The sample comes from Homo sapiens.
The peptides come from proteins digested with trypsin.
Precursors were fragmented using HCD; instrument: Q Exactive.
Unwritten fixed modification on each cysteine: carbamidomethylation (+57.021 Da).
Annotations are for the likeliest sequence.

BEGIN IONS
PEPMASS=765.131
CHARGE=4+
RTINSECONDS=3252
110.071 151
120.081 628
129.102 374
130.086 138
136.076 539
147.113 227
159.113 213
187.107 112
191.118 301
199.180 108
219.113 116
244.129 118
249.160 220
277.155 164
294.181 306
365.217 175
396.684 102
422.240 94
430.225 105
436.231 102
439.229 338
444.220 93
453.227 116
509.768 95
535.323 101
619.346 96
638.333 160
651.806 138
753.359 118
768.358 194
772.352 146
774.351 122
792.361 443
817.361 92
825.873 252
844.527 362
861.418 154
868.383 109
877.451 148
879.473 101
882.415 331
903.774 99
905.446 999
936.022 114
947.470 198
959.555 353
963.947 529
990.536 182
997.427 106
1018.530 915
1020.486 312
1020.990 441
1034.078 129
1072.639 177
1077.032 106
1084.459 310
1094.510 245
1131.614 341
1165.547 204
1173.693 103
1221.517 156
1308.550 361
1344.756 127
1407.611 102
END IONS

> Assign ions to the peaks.
147.113 -> y1 +K, 294.181 -> y2 +F, 365.217 -> y3 +A, 638.333 -> y5 +CL, 753.359 -> y6 +D, 868.383 -> y7 +D, 997.427 -> y8 +E, 1084.459 -> y9 +S, 1221.517 -> y10 +H, 1308.550 -> y11 +S, 1407.611 -> y12 +V, 768.358 -> y13^2 +K, 825.873 -> y14^2 +D, 882.415 -> y15^2 +L, 963.947 -> y16^2 +Y, 1020.486 -> y17^2 +I, 1077.032 -> y18^2 +I, 219.113 -> b2 +AF, 792.361 -> b7, 396.684 -> b7^2, 905.446 -> b8 +L, 453.227 -> b8^2, 1018.530 -> b9 +I, 509.768 -> b9^2, 1131.614 -> b10 +I, 129.102 -> y1-H2O, 130.086 -> y1-NH3, 277.155 -> y2-NH3, 817.361 -> y14-NH3^2, 774.351 -> b7-H2O, 444.220 -> b8-H2O^2, 191.118 -> a2, 877.451 -> a8, 990.536 -> a9, 430.225 -> internal-DKVS, 110.071 -> immonium H, 120.081 -> immonium F, 136.076 -> immonium Y, 1020.990 -> y17^2 iso1

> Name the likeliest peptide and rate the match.
  AFSDRNTLIIYLDKVSHSEDDCLAFK (confidence 0.99)
Apparently also in the isolation window: SVGNTIDPVILFQK (2+, m/z 765.93): 187.107 -> b2, 244.129 -> b3, 422.240 -> y3, 535.323 -> y4, 844.527 -> y7, 959.555 -> y8, 1072.639 -> y9, 1173.693 -> y10, 1344.756 -> y12